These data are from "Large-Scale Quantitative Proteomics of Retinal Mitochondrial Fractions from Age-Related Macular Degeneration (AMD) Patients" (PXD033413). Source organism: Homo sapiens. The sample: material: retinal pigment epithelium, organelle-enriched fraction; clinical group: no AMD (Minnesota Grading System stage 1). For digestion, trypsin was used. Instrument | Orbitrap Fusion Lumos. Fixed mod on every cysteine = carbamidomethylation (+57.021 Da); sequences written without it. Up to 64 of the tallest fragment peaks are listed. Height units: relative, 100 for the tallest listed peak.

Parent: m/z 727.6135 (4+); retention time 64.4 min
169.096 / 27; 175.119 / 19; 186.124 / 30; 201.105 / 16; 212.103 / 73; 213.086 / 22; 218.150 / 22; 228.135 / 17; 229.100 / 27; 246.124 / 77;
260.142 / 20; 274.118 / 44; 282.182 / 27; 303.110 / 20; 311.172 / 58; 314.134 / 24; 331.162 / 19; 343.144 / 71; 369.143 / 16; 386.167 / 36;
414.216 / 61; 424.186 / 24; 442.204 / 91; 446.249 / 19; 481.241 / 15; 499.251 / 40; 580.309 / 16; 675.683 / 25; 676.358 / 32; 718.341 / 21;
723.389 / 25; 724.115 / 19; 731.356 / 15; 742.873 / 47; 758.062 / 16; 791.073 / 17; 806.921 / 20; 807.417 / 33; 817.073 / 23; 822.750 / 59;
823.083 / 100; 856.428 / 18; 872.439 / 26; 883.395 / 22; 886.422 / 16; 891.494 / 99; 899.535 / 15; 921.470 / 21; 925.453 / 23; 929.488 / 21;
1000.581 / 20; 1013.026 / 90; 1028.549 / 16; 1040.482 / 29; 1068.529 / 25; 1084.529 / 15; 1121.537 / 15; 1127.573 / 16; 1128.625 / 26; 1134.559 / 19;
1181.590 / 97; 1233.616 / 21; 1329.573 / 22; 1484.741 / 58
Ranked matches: {"MPNVPN(deam)TQPAIMKPTEEHPAYTQIAK": 0.85, "something else": 0.15}
Mods: deamidation on N6
Monoisotopic mass: 2906.4307 Da
Error: -2.0 ppm
Share of listed intensity explained: 51%
Cleavages seen: 11 of 25
Species: Homo sapiens
Precursor neutral mass: 2906.425 Da
Order taken from the database: M1-P2, P5-N6, T7-Q8, P9-I11, P14-E17, P19-I24, A25-K26
Explained peaks: {"a(2)": 201.105, "y(2)": 218.150, "b(2)": 229.100, "internal-PAI": 282.182, "internal-PNV": 311.172, "internal-PN(deam)T": 314.134, "b(3)": 343.144, "a(4)": 414.216, "b(4)": 442.204, "y(8)^2": 446.249, "y(18)^3": 675.683, "y(13)^2": 742.873, "y(14)^2": 806.921, "y(14)^2 M+1": 807.417, "y(22)^3": 822.750, "y(22)^3 M+1": 823.083, "y(15)^2": 872.439, "b(8)": 883.395, "y(8)": 891.494, "y(18)^2": 1013.026, "y(9)": 1028.549, "y(19)-NH3^2": 1068.529, "y(20)^2": 1127.573, "y(22)^2": 1233.616, "y(13)": 1484.741}